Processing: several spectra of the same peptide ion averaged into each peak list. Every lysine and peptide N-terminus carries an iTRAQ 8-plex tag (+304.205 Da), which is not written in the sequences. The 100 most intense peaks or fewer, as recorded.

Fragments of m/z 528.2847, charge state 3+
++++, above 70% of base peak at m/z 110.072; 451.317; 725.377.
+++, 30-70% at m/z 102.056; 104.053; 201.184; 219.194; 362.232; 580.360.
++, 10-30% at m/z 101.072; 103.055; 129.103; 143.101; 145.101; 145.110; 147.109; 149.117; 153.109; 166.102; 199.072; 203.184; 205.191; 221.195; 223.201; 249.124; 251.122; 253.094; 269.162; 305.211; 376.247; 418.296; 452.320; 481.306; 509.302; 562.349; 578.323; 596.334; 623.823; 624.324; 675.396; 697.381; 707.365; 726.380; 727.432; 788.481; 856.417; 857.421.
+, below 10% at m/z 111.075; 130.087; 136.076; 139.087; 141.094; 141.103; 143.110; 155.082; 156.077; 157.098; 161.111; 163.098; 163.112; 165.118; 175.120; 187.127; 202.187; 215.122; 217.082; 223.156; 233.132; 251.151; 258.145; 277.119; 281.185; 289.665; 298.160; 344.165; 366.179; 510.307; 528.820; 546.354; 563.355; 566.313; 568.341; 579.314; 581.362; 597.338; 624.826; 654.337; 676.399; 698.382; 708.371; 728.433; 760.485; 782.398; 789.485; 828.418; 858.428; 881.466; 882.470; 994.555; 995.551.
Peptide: GFSEMFEK
P(correct): 99%
Could also be: none
PTMs: only the fixed ones; Calculated mass: 1581.8322 Da; Share of listed intensity explained: 44%; Bond coverage: 7 of 7; Source protein: Nucleoside permease NupC (nupC, P0AFF2); Residues: 59-66; Protein's organism: Escherichia coli; Stretches of unproven order: none
Assignments: 102.056 [imm. E], 104.053 [imm. M], 305.211 [cleaved tag], 362.232 [b1], 451.317 [y1], 452.320 [y1 iso1], 481.306 [a2], 509.302 [b2], 510.307 [b2 iso1], 562.349 [y2-H2O], 563.355 [y2-H2O iso1], 568.341 [a3], 578.323 [b3-H2O], 580.360 [y2], 581.362 [y2 iso1], 596.334 [b3], 597.338 [b3 iso1], 697.381 [a4], 698.382 [a4 iso1], 707.365 [b4-H2O], 708.371 [b4-H2O iso1], 725.377 [b4], 726.380 [b4 iso1], 727.432 [y3], 728.433 [y3 iso1], 828.418 [a5], 856.417 [b5], 857.421 [b5 iso1], 858.428 [b5 iso2]

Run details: This sample is of Escherichia coli origin. Fragmented using HCD.